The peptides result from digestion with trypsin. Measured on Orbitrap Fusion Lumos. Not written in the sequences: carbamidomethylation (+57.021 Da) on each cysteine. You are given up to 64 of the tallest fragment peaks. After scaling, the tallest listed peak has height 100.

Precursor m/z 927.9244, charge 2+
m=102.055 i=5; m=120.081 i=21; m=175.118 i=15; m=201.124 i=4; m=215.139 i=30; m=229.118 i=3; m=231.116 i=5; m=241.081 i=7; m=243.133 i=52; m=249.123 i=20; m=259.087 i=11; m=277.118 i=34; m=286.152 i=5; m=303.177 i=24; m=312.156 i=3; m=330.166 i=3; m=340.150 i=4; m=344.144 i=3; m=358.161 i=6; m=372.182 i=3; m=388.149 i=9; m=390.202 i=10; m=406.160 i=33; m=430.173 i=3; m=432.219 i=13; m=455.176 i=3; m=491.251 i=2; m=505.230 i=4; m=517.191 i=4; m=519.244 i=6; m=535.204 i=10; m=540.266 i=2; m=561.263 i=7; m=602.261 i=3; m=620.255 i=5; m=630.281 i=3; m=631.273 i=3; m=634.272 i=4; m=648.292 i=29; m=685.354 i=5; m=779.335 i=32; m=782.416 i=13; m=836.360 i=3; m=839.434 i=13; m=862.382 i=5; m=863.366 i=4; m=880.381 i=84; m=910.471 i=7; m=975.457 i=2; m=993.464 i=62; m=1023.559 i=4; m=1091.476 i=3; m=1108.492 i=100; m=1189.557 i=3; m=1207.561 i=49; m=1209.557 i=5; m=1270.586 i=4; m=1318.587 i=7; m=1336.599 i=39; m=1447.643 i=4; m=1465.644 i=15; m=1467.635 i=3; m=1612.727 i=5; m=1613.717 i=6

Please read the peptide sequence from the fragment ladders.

Precursor m/z 927.9244 at 2+ works out to 1853.834 Da neutral mass.

The y series goes from the C-terminus, and its starting value is water plus a proton (19.018):
y1 175.118: +156.100 = R
y2 303.177: +128.059 = Q
y3 432.219: +129.042 = E
y4 561.263: +129.044 = E
y6 779.335: +218.072 = a gap that may be A + M(+15.99), or M + S (this step gives no order)
y7 880.381: +101.046 = T
y8 993.464: +113.083 = L/I
y9 1108.492: +115.028 = D
y11 1336.599: +228.107 = a gap that may be D + L/I, or E + V, or M + P (this step gives no order)
y12 1465.644: +129.045 = E
Beyond the last y ion, up to the whole peptide (MH+): 389.20 = a gap, left open

b ions read from the N-terminal end; the starting point is a proton (1.007):
b2 243.133: +242.126 = a gap that may be E + L/I, or K + N (this step gives no order)
b3 390.202: +147.069 = F
b4 519.244: +129.042 = E
b5 648.292: +129.048 = E
b7 862.382: +214.090 = a gap that may be D + V (this step gives no order)
b8 975.457: +113.075 = L/I
b10 1207.561: +232.104 = a gap that may be M + T (this step gives no order)

Given the precursor mass, the b ion at 648.292 and the y ion at 1108.492 break bonds that are 99.06 apart: V
Given the precursor mass, the b ion at 1207.561 and the y ion at 779.335 break bonds that are 131.05 apart: M
Given the precursor mass, the b ion at 1207.561 and the y ion at 561.263 break bonds that are 87.02 apart: S

Result: [242.126 Da]FEEVDLTMSEEQR, incomplete where a mass is shown. L = Leu or Ile.

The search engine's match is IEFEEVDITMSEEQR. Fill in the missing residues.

IE weighs 242.127, for the gap of 242.126.
Whole peptide: calculated 1853.835 Da, measured 1853.834.

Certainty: 0.99
Peak labels: 1108.492 -> y9 | 880.381 -> y7 | 993.464 -> y8 | 243.133 -> b2 | 1207.561 -> b10 | 1336.599 -> y11 | 277.118 -> int(EF) | 406.160 -> int(EFE) | 779.335 -> y6 | 215.139 -> a2 | 648.292 -> b5 | 303.177 -> y2 | 120.081 -> imm. F | 249.123 -> int(EF-28) | 1465.644 -> y12 | 175.118 -> y1 | 432.219 -> y3 | 390.202 -> b3 | 535.204 -> int(EFEE) | 388.149 -> int(EFE-18) | 561.263 -> y4 | 1318.587 -> y11-18 | 519.244 -> b4 | 358.161 -> int(EEV) | 102.055 -> imm. E | 286.152 -> y2-17 | 862.382 -> b7 | 1447.643 -> y12-18 | 201.124 -> int(EV-28) | 340.150 -> int(EEV-18) | 505.230 -> int(FEEV) | 229.118 -> int(EV) | 312.156 -> int(DIT-18) | 344.144 -> int(EVD) | 631.273 -> y5-17 | 630.281 -> b5-18 | 330.166 -> int(DIT) | 491.251 -> a4 | 975.457 -> b8